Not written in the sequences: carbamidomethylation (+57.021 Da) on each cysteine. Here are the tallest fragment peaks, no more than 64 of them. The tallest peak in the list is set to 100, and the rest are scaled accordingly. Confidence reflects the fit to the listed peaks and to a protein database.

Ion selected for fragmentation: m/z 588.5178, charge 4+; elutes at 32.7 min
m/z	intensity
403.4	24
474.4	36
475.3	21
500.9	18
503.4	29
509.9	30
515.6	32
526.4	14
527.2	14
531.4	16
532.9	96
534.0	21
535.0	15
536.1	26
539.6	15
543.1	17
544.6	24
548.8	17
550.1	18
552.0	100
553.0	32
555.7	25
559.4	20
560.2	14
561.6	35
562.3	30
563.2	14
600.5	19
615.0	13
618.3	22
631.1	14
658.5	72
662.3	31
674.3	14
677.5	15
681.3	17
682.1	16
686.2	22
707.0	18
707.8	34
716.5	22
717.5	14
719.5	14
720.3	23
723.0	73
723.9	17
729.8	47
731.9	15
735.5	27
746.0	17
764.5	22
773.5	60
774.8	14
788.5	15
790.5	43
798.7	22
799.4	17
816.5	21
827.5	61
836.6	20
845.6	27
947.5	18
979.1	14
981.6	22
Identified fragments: 720.3 y_7, 615.0 y_11(2+), 658.5 y_12(2+) +S, 723.0 y_13(2+) +E, 773.5 y_14(2+) +T, 845.6 y_16(2+) +GS, 662.3 b_6, 562.3 b_11(2+), 816.5 b_15(2+)
Interpretation: KMVSSEGSTESEHLEGMEAGQK
Match confidence: secure, 99%
Also possible: -
Modified residues: none | Molecular formula: C94H155N27O39S2 | Monoisotopic mass: 2350.0417 Da | Mass error: +0.2 ppm | Matched intensity: 21% | Cleavages seen: 6 of 21 | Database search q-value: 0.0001 | Protein: Liprin-alpha-2 (Ppfia2, Q8BSS9) | Position in protein: 229-250 | Taxon: Mus musculus | Stretches of unproven order: K1-E6, G7-S8, E12-E15, G16-K22

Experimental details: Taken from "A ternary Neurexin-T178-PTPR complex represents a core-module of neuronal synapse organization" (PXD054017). Species listed for the study: Mus musculus and Rattus norvegicus. Experimental condition: material: brain membrane fraction; genotype: NRX3 knockout; treatment: affinity purification with anti-NRX3; method: Orbitrap Elite, CID top10. The protease here was trypsin. Fragmentation: CID. Expect fragment mass errors of up to 0.5 m/z.